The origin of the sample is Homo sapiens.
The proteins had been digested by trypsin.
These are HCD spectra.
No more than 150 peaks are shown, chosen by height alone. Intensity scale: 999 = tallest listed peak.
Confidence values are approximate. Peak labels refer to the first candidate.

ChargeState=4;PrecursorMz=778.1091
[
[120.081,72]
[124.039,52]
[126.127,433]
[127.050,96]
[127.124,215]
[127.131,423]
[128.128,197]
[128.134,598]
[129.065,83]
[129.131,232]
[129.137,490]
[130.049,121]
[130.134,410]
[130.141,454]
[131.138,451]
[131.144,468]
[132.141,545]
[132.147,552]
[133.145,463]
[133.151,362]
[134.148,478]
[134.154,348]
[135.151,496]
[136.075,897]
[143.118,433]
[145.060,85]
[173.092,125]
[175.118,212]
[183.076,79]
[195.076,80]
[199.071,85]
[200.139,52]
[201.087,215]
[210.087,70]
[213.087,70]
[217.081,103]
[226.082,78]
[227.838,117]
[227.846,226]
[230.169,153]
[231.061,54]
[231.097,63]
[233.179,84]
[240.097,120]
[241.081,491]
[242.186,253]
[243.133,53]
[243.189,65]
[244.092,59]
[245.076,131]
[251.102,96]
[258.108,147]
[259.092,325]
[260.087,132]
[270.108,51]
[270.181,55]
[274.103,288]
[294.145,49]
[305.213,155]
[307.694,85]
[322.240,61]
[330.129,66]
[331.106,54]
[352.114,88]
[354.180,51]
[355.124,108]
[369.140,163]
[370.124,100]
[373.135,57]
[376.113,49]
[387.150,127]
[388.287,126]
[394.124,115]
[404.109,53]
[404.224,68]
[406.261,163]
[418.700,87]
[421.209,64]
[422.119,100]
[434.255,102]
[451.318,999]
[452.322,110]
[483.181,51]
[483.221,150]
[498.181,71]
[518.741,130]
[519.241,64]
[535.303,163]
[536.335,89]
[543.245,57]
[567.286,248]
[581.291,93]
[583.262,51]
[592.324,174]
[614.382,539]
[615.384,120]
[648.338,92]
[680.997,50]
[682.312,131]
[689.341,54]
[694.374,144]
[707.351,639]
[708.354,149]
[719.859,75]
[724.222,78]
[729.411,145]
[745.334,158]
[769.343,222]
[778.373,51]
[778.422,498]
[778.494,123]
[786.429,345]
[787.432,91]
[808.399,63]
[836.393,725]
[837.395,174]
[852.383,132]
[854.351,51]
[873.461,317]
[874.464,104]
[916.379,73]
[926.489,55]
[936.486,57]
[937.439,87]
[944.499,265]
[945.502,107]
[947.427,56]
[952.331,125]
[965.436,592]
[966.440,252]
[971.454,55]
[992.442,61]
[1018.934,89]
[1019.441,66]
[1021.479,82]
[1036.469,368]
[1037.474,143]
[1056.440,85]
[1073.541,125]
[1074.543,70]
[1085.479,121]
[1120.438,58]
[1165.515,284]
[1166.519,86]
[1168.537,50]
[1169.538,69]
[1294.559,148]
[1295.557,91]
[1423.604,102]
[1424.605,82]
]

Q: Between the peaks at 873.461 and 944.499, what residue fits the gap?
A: Gap: 71.038 | Match: alanine (A) | Residue mass: 71.037

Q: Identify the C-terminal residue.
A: Lysine, K.

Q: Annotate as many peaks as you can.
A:
y(1) +K(+304.21) 451.318
y(2) +Y 614.382
y(2)^2+ 307.694
y(3) +D 729.411
y(4) +G 786.429
y(5) +S 873.461
y(6) +A 944.499
y(7) +E 1073.541
b(1) +(+304.21)-T 406.261
b(2) +E 535.303
b(3) +G 592.324
b(4) +D 707.351
b(5) +E 836.393
b(6) +E 965.436
b(7) +A 1036.469
b(8) +E 1165.515
b(9) +E 1294.559
b(10) +E 1423.604
y(6)-18 926.489
b(4)-18 689.341
b(6)-18 947.427
a(5) 808.399
a(6) 937.439
internal-SG-18 127.050
internal-SG 145.060
internal-EA-28 173.092
internal-EA-18 183.076
internal-EA 201.087
internal-DE-28 217.081
internal-EN-18 226.082
internal-EE-28 231.097
internal-EQ-18 240.097
internal-EE-18 241.081
internal-LE 243.133
internal-EN 244.092
internal-DE 245.076
internal-EQ 258.108
internal-EE 259.092
internal-SGD 260.087
internal-EEA 330.129
internal-EEN-18 355.124
internal-EEQ-18 369.140
internal-EEN 373.135
internal-EEQ 387.150
immonium Y 136.075
tag ion 305.213
reporter 126.127
reporter 127.124
reporter 127.131
reporter 128.128
reporter 128.134
reporter 129.131
reporter 129.137
reporter 130.134
reporter 130.141
reporter 131.138
reporter 131.144
reporter 132.141
reporter 132.147
reporter 133.145
reporter 133.151
reporter 134.148
reporter 134.154
reporter 135.151
y(1) 13C 452.322
y(2) 13C 615.384
b(4) 13C 708.354
y(4) 13C 787.432
b(5) 13C 837.395
y(5) 13C 874.464
y(6) 13C 945.502
b(6) 13C 966.440
b(7) 13C 1037.474
y(7) 13C 1074.543
b(8) 13C 1166.519
b(9) 13C 1295.557
b(10) 13C 1424.605

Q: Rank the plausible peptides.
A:
* (+304.21)-TEGDEEAEEEQEENLEASGDYK(+304.21) (confidence 0.99)